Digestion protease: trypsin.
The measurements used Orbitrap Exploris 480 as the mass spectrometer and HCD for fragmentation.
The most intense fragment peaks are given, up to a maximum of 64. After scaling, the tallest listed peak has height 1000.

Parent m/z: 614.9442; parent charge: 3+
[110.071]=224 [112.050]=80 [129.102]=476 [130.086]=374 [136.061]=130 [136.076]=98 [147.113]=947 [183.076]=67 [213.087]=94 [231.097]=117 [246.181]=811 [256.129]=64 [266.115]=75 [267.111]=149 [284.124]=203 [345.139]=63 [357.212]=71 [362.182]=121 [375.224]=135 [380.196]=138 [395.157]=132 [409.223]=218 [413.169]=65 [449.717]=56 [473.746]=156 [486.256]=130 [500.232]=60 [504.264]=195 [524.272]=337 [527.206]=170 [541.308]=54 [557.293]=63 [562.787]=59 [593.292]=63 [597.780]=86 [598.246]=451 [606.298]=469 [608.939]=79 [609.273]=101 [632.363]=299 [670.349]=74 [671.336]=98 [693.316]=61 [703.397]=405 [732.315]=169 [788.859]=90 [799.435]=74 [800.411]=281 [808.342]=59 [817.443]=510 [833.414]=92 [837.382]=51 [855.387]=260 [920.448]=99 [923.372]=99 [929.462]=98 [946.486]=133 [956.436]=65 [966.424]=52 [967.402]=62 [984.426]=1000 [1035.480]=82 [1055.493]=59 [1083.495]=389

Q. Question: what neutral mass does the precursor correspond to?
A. With 1.00728 as the proton mass, (m/z − 1.00728) × 3 = 1841.811 Da.

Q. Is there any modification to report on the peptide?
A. No.

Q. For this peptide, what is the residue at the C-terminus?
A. Lysine (K).

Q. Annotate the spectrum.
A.
y1	147.113
y4	541.308
y5	670.349
y6	833.414
y7	920.448
y8	1035.480
y12^2	732.315
y13^2	788.859
b2	267.111
b3	380.196
b6	693.316
b7	808.342
b8	923.372
y1-H2O	129.102
y1-NH3	130.086
b3-H2O	362.182
parent-H2O^3	608.939
parent-NH3^3	609.273
imm(H)	110.071
imm(Y)	136.076

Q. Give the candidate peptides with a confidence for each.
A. HELPTDDDSYEEHKK
Confidence: very strong, 99%

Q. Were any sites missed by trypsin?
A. 1 missed, following K14.

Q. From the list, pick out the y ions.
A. y1, y4, y5, y6, y7, y8, y12 and y13.